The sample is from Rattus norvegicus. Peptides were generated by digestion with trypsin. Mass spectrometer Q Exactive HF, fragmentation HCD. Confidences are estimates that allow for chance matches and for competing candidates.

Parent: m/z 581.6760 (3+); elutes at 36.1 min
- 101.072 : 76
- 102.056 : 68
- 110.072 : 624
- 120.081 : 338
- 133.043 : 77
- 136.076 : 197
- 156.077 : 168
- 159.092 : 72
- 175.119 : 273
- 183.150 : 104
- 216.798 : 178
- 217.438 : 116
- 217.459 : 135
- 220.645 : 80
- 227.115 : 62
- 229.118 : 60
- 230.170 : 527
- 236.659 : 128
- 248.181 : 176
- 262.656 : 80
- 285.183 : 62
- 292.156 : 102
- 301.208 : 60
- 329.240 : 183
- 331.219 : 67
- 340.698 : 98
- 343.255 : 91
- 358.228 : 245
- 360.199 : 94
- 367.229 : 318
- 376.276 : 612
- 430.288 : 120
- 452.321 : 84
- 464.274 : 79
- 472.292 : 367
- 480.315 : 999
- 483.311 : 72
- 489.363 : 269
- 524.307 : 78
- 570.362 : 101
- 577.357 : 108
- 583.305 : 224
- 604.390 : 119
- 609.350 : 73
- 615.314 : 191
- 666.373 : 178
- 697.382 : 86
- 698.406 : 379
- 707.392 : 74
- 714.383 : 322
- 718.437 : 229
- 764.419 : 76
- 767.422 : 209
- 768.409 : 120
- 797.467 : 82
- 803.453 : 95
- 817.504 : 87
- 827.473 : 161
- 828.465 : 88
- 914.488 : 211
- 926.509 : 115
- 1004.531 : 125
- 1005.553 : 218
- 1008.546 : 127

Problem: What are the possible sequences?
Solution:
  (tmt)-VPGSQVEVNDIK(tmt), 0.99

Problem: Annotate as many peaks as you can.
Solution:
Q immonium	101.072
E immonium	102.056
cleaved tag	230.170
b1	329.240
y1	376.276
b3	483.311
y2	489.363
y3	604.390
b5	698.406
y4	718.437
b6	797.467
y5	817.504
b7	926.509
b8-17	1008.546

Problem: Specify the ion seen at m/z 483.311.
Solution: Peak at m/z 483.311, assigned b3: the first 3 residues (VPG), charge 1+.